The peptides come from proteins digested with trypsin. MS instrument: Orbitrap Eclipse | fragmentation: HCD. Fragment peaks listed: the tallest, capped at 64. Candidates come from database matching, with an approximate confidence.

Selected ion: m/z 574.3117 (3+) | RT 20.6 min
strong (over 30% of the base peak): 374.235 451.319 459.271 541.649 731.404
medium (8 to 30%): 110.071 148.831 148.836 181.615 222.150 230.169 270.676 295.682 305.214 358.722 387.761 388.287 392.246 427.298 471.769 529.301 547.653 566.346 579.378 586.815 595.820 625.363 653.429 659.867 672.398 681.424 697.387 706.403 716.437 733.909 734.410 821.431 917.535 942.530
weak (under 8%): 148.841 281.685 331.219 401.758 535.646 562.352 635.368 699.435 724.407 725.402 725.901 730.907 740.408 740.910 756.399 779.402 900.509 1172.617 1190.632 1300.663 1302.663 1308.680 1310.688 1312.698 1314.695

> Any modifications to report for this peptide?
Yes, the peptide is modified: a TMTpro tag on the N-terminus, phosphorylation on S1 and a TMTpro tag on K9.

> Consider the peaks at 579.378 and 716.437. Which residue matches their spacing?
A gap of 137.059 fits histidine (H), residue mass 137.059.

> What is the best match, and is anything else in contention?
[+304.2071]-S[+79.9663]PPLPEHQK[+304.2071] - 0.99

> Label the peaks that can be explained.
m/z 110.071: H immonium
m/z 305.214: tag ion
m/z 358.722: y3^2
m/z 451.319: y1
m/z 471.769: y5^2
m/z 541.649: precursor-H3PO4^3
m/z 562.352: y2-NH3
m/z 579.378: y2
m/z 625.363: y8^2
m/z 681.424: b4-H3PO4
m/z 716.437: y3
m/z 779.402: b4
m/z 942.530: y5

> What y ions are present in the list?
y1, y2, y3, y5 and y8.